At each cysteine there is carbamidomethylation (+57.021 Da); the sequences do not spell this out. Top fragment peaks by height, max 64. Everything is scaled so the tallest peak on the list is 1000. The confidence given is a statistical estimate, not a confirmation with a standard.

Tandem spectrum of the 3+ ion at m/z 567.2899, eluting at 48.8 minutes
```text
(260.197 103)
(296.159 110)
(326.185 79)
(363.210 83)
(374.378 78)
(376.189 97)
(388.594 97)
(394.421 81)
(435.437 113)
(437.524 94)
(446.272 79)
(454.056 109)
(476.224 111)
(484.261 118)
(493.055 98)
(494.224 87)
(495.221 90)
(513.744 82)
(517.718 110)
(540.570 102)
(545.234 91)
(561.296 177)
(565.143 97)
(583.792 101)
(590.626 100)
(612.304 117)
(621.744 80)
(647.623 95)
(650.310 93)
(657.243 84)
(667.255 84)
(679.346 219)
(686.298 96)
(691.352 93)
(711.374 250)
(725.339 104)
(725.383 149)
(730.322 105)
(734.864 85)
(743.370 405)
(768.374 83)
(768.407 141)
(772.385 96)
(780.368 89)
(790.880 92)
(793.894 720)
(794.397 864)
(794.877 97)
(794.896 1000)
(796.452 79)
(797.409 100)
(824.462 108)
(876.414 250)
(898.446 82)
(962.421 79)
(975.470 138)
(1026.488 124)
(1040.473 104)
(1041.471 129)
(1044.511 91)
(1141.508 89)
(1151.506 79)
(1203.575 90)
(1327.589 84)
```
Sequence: ITQRPEVWEDWLK (almost certain, 99%)
Elemental formula: C79H118N20O22
Theoretical neutral mass: 1698.8730 Da
Explained intensity: 47%
Bonds covered: 8 of 12
Observed mass: 1698.848 Da
Assigned peaks:
```text
(260.197 103) <y2>
(296.159 110) <none>
(326.185 79) <none>
(363.210 83) <none>
(374.378 78) <none>
(376.189 97) <none>
(388.594 97) <none>
(394.421 81) <none>
(435.437 113) <none>
(437.524 94) <none>
(446.272 79) <y3>
(454.056 109) <none>
(476.224 111) <none>
(484.261 118) <none>
(493.055 98) <none>
(494.224 87) <none>
(495.221 90) <none>
(513.744 82) <none>
(517.718 110) <none>
(540.570 102) <none>
(545.234 91) <none>
(561.296 177) <y4>
(565.143 97) <none>
(583.792 101) <none>
(590.626 100) <none>
(612.304 117) <none>
(621.744 80) <none>
(647.623 95) <none>
(650.310 93) <none>
(657.243 84) <none>
(667.255 84) <none>
(679.346 219) <y10^2>
(686.298 96) <none>
(691.352 93) <none>
(711.374 250) <none>
(725.339 104) <none>
(725.383 149) <b6>
(730.322 105) <none>
(734.864 85) <y11-17^2>
(743.370 405) <y11^2>
(768.374 83) <b12-18^2>
(768.407 141) <none>
(772.385 96) <none>
(780.368 89) <none>
(790.880 92) <none>
(793.894 720) <y12^2>
(794.397 864) <y12^2 iso1>
(794.877 97) <none>
(794.896 1000) <y12^2 iso2>
(796.452 79) <none>
(797.409 100) <none>
(824.462 108) <b7>
(876.414 250) <y6>
(898.446 82) <none>
(962.421 79) <none>
(975.470 138) <y7>
(1026.488 124) <none>
(1040.473 104) <none>
(1041.471 129) <none>
(1044.511 91) <none>
(1141.508 89) <none>
(1151.506 79) <none>
(1203.575 90) <none>
(1327.589 84) <none>
```

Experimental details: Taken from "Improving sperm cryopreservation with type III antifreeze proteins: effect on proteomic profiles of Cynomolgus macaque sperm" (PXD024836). The sample: organism: Macaca fascicularis; material: sperm. Cleavage enzyme: trypsin. Analysis was carried out on timsTOF Pro.